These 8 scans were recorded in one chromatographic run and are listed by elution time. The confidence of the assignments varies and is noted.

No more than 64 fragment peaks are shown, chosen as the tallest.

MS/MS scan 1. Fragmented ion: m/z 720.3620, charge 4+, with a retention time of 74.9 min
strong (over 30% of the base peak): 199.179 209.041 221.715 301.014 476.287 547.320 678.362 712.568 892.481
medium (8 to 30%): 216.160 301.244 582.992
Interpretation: YGIGEPTMTHPHPLSAPQATLMASLTR with an M+1 precursor [0.60]
Measured neutral mass: 2877.419 Da (M+1 peak)
Fragment assignments: 476.287 y4 | 547.320 y5 | 678.362 y6 | 892.481 y8

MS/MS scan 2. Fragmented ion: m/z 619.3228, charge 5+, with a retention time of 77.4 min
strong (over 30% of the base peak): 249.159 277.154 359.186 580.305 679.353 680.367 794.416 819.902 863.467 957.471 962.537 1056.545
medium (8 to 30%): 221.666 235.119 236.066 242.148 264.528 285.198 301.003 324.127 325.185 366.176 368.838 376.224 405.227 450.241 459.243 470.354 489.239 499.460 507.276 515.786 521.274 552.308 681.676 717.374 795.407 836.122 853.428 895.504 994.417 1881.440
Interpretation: QAGLLDHVTLPAVHPSNFHVYNQYTIR with an M+2 precursor [0.90]
Modifications: none; Protein: Pleiotropic regulatory protein (degT, A0A0K2GGR5); Location: 266-292; Taxon: Nitrospira moscoviensis; Measured neutral mass: 3091.578 Da (M+2 peak); Order not fixed by the main ion series: Q1-L10, P11-H14, P15-H19, Y24-R27
Fragment assignments: 552.308 y4 | 680.367 y5 | 794.416 y6 | 957.471 y7 | 1056.545 y8 | 819.902 y13(2+) | 681.676 y17(3+) | 580.305 b6-H2O | 717.374 b7-H2O | 359.186 b7-H2O(2+) | 459.243 b9-H2O(2+) | 515.786 b10-H2O(2+) | 242.148 int AGL | 366.176 int LDH

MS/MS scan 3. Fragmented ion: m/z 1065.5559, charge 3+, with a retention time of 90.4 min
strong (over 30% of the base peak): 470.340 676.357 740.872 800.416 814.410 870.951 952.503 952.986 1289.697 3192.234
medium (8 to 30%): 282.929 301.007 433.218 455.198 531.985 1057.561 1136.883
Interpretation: RFEEQKPISVHEFLYPLVQGYDSVALK with an M+2 precursor [0.90]
Modifications: none; Protein: Tyrosine--tRNA ligase (tyrS, A0A0K2GCB0); Location: 159-185; Taxon: Nitrospira moscoviensis; Measured neutral mass: 3193.646 Da (M+2 peak); Order not fixed by the main ion series: R1-E3, E4-H11, P16-L17, V18-K27
Fragment assignments: 1289.697 y12 | 433.218 b3 | 676.357 b11(2+) | 740.872 b12(2+) | 814.410 b13(2+) | 870.951 b14(2+) | 952.503 b15(2+) | 1057.561 b17(2+) | 800.416 b6-H2O

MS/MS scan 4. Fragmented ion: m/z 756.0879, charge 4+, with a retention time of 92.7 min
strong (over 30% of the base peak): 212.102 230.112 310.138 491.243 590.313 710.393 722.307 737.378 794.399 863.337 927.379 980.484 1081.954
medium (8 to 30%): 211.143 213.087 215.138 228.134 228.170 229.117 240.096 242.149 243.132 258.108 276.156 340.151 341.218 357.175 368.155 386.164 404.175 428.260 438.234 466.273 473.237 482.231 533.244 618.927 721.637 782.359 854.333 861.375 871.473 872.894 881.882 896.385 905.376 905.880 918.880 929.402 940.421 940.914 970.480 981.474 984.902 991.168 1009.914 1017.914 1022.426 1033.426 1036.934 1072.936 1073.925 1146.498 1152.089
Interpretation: SSTQLDVKPPDPLFSC(cam)C(cam)AWGFVGGTEK plus a calcium ion in place of two protons (+37.947 Da), site not determined [0.40]
Measured neutral mass: 3020.322 Da
Fragment assignments: 276.156 y2 | 491.243 y5 | 590.313 y6 | 737.378 y7 | 794.399 y8 | 980.484 y9 | 984.902 y17(2+) | 1033.426 y18(2+) | 1081.954 y19(2+) | 404.175 b4 | 782.359 b14(2+) | 473.237 y5-H2O | 482.231 y9-NH3(2+) | 1072.936 y19-H2O(2+) | 258.108 b3-H2O | 386.164 b4-H2O | 357.175 int QLD

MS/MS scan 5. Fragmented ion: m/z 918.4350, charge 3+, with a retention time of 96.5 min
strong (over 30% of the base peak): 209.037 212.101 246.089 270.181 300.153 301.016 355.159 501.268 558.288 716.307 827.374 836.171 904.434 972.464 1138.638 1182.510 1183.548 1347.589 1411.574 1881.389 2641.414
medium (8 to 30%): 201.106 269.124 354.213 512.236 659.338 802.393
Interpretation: VGLLDADLYGPNIPMMM(ox)GSTTGPEQK with an M+2 precursor [0.35]; VGLLDADLYGPNIPMM(ox)MGSTTGPEQK with an M+2 precursor [0.15]
The fragments leave the site open.
Measured neutral mass: 2752.283 Da (M+2 peak)
Fragment assignments under the best match: 501.268 y4 | 558.288 y5 | 659.338 y6 | 904.434 y9 | 1182.510 y11 | 270.181 b3 | 269.124 int GPN | 300.153 int LDA | 355.159 int PEQ

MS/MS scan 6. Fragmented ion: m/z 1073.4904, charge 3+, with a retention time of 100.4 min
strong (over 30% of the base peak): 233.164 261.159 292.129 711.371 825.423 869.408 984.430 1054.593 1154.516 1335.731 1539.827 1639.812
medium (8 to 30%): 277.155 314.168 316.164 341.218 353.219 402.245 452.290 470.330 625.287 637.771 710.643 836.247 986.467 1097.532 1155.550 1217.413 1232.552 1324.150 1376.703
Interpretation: FLYQ(deam)EFTGQMM(ox)GQPFAGIGIDAYDNMKK with an M+1 precursor [0.45]; FLYQEFTGQ(deam)MM(ox)GQPFAGIGIDAYDNMKK with an M+1 precursor [0.05]
Measured neutral mass: 3217.449 Da (M+1 peak)
Fragment assignments under the best match: 869.408 y7 | 984.430 y8 | 1097.532 y9 | 1639.812 y15 | 986.467 y18(2+) | 261.159 b2 | 233.164 a2 | 316.164 int PFA | 341.218 int GIGI

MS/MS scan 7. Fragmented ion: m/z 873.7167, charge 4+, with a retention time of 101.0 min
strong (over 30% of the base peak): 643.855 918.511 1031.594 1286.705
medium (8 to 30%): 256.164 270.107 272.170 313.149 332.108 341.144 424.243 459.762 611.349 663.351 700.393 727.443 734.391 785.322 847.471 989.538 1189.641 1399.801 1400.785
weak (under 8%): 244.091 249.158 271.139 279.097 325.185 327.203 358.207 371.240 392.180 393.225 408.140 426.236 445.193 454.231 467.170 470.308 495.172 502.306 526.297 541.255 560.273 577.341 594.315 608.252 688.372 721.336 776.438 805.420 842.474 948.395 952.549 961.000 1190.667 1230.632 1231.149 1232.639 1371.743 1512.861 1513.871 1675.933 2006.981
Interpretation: LAAAQAIAHAIPDGALSEDYIIPSLFDKEVVPR with an M+1 precursor [0.98]
Modifications: none; Protein: Malate dehydrogenase (Oxaloacetate-decarboxylating) (maeA, A0A0K2GC35); Location: 419-451; Taxon: Nitrospira moscoviensis; Measured neutral mass: 3490.838 Da (M+1 peak); Order not fixed by the main ion series: L1-A3, Q5-A6, I7-H9, P12-A15, L16-D19, S24-L25, K28-E29, P32-R33
Fragment assignments: 272.170 y2 | 371.240 y3 | 470.308 y4 | 727.443 y6 | 842.474 y7 | 989.538 y8 | 1189.641 y10 | 1286.705 y11 | 643.855 y11(2+) | 1399.801 y12 | 700.393 y12(2+) | 1512.861 y13 | 1675.933 y14 | 1230.632 y22(2+) | 256.164 b3 | 327.203 b4 | 526.297 b6 | 847.471 b9 | 424.243 b9(2+) | 918.511 b10 | 459.762 b10(2+) | 1031.594 b11 | 1371.743 b15 | 734.391 b16-NH3(2+) | 244.091 int DGA | 270.107 int PDG | 271.139 int AAQ | 279.097 int DY | 332.108 int SED | 341.144 int PDGA | 392.180 int DYI | 393.225 int AIAH | 408.140 int EDY | 445.193 int LSED | 454.231 int PDGAL | 495.172 int SEDY | 560.273 int PSLFD | 1513.871 y13 isotope

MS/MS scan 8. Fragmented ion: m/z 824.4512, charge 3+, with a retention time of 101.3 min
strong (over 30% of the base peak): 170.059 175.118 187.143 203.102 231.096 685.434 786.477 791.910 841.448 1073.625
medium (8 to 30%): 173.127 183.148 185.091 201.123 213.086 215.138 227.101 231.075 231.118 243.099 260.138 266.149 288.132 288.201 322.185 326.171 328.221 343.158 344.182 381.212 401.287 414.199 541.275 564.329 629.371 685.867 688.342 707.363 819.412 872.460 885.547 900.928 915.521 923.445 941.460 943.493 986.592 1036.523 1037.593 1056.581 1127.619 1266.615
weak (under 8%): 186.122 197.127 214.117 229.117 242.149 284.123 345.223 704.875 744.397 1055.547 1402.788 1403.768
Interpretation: TEIPSPVSGTVESISTVTGQVLLR with an M+1 precursor [0.90]
Modifications: none; Protein: KOW domain-containing protein (NITMOv2_3301, A0A0K2GFR2); Location: 98-121; Taxon: Nitrospira moscoviensis; Measured neutral mass: 2470.332 Da (M+1 peak); Order not fixed by the main ion series: T1-E2, P4-V11, E12-I14, G19-V21
Fragment assignments: 175.118 y1 | 288.201 y2 | 401.287 y3 | 685.434 y6 | 786.477 y7 | 885.547 y8 | 986.592 y9 | 1073.625 y10 | 1402.788 y13 | 231.096 b2 | 344.182 b3 | 213.086 b2-H2O | 326.171 b3-H2O | 1266.615 b13-H2O | 203.102 a2 | 173.127 int TV-CO | 185.091 int PS | 197.127 int PV | 201.123 int TV | 229.117 int VE | 381.212 int PSPV

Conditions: Sample species: Nitrospira moscoviensis. Sample details: run type: fraction series; strain: M-1; genome: NZ_CP011801.1; material: cells; medium: NOB mineral salts medium with nitrite; setting: membrane bioreactor, steady state; extract: soluble protein fraction, high pH reversed-phase fractionated; fraction: high pH fraction 7. Enzyme: trypsin. Instrument for these spectra: Q Exactive.